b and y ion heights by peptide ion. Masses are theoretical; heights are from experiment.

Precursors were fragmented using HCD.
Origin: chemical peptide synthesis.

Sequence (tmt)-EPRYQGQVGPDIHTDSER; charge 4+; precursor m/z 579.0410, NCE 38
728.873   1000 b11++
607.268   430 y5
372.667   270 y6++
391.194   160 y3
544.788   160 b7++
622.833   160 b9++
744.327   140 y6
359.213   120 b1
506.221   120 y4
429.209   110 y7++
785.415   110 b12++
175.119   100 y1
594.322   90 b8++
535.249   20 y9++
671.359   20 b10++
857.411   20 y7
306.687   10 b3++
452.248   10 b5++
480.759   10 b6++
569.632   10 b13+++
641.657   10 b15+++
1088.569   10 b7

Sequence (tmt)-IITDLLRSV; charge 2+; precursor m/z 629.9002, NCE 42
672.413   1000 b4
587.388   610 y5
343.254   390 b1
785.497   340 b5
916.546   240 y8
456.338   210 b2
803.462   120 y7
898.581   120 b6
205.118   110 y2
527.845   110 b7++
557.386   100 b3
702.414   60 y6
361.219   50 y3
474.303   50 y4
118.086   40 y1
571.361   40 b8++

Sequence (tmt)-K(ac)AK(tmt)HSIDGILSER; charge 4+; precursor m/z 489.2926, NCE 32
504.278   1000 y4
789.410   910 y7
351.559   900 b5+++
427.596   820 b7+++
669.401   800 b8++
446.603   690 b8+++
483.318   660 b4++
391.194   580 y3
674.383   520 y6
322.548   500 b4+++
526.834   470 b5++
414.789   320 b3++
725.943   260 b9++
175.119   220 y1
389.253   180 b6+++
484.298   180 b9+++
640.890   170 b7++
617.362   110 y5
902.494   100 y8
583.377   90 b6++
252.642   80 y4++
304.162   40 y2

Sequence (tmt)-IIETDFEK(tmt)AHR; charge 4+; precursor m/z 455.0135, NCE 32
508.796   1000 y6++
456.338   760 b2
566.309   700 y7++
343.254   620 b1
616.833   530 y8++
435.261   520 y5++
585.381   520 b3
370.740   430 y4++
801.456   230 b5
175.119   210 y1
383.215   120 y3
339.533   100 y6+++
681.354   90 y9++
686.429   70 b4
312.178   60 y2
377.875   30 y7+++
411.558   30 y8+++
156.593   20 y2++
192.111   10 y3++
247.496   10 y4+++
290.510   10 y5+++
717.916   10 b8++
948.524   10 b6
1077.567   10 b7